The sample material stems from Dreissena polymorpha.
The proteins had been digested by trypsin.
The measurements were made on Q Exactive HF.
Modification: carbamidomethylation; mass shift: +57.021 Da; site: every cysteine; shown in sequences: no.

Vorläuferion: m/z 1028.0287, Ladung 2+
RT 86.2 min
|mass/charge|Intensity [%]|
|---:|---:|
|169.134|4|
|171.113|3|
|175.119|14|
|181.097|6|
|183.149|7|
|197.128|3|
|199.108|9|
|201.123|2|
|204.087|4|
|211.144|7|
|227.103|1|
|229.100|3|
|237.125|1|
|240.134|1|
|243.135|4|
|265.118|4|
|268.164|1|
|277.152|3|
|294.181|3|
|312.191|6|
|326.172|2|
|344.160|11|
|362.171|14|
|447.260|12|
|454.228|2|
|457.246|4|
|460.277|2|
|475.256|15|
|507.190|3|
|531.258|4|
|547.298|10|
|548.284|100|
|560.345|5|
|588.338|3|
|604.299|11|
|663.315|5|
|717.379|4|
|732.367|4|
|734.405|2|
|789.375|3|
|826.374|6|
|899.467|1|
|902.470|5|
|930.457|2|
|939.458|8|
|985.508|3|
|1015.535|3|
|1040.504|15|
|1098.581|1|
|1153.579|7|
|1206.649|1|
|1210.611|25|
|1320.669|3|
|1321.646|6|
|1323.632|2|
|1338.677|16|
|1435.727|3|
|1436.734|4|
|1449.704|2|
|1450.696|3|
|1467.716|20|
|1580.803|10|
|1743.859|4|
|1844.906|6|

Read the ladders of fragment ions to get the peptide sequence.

The neutral mass of the precursor (m/z 1028.0287, 2+) is 2054.043 Da.

Series: y; read from: C-terminus; start: water plus a proton (19.018):
y1 175.119: +156.101 = R
y? 548.284: +373.165 = residues not identified by this step
y? 663.315: +115.031 = D
y? 826.374: +163.059 = Y
y? 939.458: +113.084 = L/I
y? 1040.504: +101.046 = T
y? 1153.579: +113.075 = L/I
y? 1210.611: +57.032 = G
y? 1338.677: +128.066 = Q
y? 1467.716: +129.039 = E
y? 1580.803: +113.087 = L/I
y? 1743.859: +163.056 = Y
y? 1844.906: +101.047 = T
How far from the last y ion to MH+? 210.14 = perhaps L/I + P (order unknown)

b fragments, read from the N-terminus, starting with one proton (1.007):
b2 211.144: +210.137 = perhaps L/I + P (order unknown)
b3 312.191: +101.047 = T
b4 475.256: +163.065 = Y
b5 588.338: +113.082 = L/I
b6 717.379: +129.041 = E
b8 902.470: +185.091 = perhaps A + N, or G + Q (order unknown)
b9 1015.535: +113.065 = L/I

Putting the steps together: (210.137 Da)TYLEQGLTLYD(373.165 Da)R. This is not a full sequence. L is written for L/I.

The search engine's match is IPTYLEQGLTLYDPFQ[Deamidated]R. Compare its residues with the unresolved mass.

210.137 = IP (calculated 210.137)
373.165 = PFQ[Deamidated] (calculated 373.164)
Total: 2054.036 Da calculated, 2054.043 Da from the precursor.

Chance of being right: 0.95
Assignments:
- 171.113: int(GL)
- 175.119: y1
- 181.097: int(PT-18)
- 183.149: a2
- 199.108: int(PT)
- 211.144: b2
- 237.125: int(TY-28)
- 243.135: int(LE)
- 265.118: int(TY)
- 277.152: int(YL)
- 294.181: b3-18
- 312.191: b3
- 344.160: int(PTY-18)
- 362.171: int(PTY)
- 447.260: a4
- 457.246: b4-18
- 475.256: b4
- 531.258: y4-17
- 548.284: y4
- 560.345: a5
- 588.338: b5
- 604.299: int(PTYLE)
- 663.315: y5
- 717.379: b6
- 826.374: y6
- 902.470: b8
- 939.458: y7
- 1015.535: b9
- 1040.504: y8
- 1098.581: b10-18
- 1153.579: y9
- 1210.611: y10
- 1320.669: y11-18
- 1321.646: y11-17
- 1338.677: y11
- 1449.704: y12-18
- 1450.696: y12-17
- 1467.716: y12
- 1580.803: y13
- 1743.859: y14
- 1844.906: y15